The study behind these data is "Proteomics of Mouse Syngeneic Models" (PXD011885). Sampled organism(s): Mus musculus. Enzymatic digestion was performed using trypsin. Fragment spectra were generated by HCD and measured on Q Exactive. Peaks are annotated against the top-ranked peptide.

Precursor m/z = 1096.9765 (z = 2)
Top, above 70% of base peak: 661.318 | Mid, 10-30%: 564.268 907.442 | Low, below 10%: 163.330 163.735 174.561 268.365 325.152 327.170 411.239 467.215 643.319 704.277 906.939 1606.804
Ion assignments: 467.215 = y4, 564.268 = y5 +P, 661.318 = y6 +P, 704.277 = b6, 643.319 = y6-H2O
Assignment: ETTQEDPQGWTC[Carbamidomethyl]VPPPTSY 0.60; other 0.40